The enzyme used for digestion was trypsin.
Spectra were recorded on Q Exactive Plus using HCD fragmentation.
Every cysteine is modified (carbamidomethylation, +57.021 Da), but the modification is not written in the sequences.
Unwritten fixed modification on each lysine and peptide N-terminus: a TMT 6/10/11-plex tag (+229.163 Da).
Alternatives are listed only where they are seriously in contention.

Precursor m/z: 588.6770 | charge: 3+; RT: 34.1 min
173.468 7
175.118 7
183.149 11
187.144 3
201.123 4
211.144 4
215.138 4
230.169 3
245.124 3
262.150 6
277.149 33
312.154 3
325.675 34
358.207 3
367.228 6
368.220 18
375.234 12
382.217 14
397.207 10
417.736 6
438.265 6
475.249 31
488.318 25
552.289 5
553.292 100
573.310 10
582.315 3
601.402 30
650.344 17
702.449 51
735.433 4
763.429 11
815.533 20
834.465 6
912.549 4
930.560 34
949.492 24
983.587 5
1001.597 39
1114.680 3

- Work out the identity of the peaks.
  553.292 b3; 702.449 y6; 1001.597 y9; 325.675 b4^2+; 930.560 y8; 277.149 b3^2+; 475.249 b7^2+; 601.402 y5; 488.318 y4; 949.492 b7; 815.533 y7; 650.344 b4; 382.217 b5^2+; 375.234 y3; 763.429 b5; 183.149 internal PL-CO; 397.207 internal ADPL; 573.310 b9-H2O^2+; 175.118 y1; 834.465 b6; 417.736 b6^2+; 367.228 b1; 438.265 b2; 262.150 y2; 983.587 y9-H2O; 215.138 internal LT; 912.549 y8-H2O; 201.123 internal LS; 211.144 internal PL; 735.433 a5; 1114.680 y10; 245.124 y2-NH3; 187.144 internal LT-CO; 230.169 intact tag; 582.315 b9^2+; 358.207 y3-NH3

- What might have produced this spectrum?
  HADPLADLTLLLSR 0.99

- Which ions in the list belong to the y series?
  y1, y2, y3, y4, y5, y6, y7, y8, y9 and y10.

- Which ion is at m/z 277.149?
  m/z 277.149: b3^2+, the first 3 residues (HAD), charge 2+.